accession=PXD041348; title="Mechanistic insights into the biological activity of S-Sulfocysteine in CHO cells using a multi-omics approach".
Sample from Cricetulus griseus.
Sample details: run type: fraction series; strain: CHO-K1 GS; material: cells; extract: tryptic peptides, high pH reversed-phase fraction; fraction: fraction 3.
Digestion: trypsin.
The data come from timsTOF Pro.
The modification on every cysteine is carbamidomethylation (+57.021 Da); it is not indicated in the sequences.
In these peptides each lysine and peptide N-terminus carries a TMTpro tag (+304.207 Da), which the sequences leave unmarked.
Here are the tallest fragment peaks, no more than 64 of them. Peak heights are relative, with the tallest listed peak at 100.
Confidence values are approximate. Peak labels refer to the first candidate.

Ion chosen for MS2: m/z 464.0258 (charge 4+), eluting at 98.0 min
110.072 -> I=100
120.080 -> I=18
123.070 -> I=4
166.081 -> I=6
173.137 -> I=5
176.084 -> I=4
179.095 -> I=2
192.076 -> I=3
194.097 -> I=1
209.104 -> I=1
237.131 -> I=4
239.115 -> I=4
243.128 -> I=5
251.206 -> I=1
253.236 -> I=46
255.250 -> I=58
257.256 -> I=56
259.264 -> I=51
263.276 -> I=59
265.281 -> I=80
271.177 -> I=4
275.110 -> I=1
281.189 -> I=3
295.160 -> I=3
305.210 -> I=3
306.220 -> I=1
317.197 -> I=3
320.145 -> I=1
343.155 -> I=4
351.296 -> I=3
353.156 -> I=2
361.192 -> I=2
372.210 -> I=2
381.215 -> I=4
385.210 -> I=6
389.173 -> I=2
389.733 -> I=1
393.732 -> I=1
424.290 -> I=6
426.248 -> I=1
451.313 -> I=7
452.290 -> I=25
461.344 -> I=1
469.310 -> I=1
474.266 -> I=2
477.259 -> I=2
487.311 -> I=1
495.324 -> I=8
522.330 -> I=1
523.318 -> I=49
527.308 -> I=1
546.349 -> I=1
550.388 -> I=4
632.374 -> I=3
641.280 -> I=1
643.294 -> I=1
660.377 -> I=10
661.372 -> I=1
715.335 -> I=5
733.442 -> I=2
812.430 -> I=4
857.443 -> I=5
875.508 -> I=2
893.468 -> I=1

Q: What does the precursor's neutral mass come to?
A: M = (m/z − 1.00728) × 4 = 1852.074 Da.

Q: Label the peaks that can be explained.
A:
451.313 → y1 +K
550.388 → y2 +V
523.318 → b2 +FA
660.377 → b3 +H
381.215 → b4²⁺ +T
372.210 → b4-H2O²⁺
424.290 → a1
495.324 → a2
632.374 → a3
353.156 → int(HTN)
110.072 → Imm-H
120.080 → Imm-F

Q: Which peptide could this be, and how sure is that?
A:
1. FAHTNVESLVK: 98%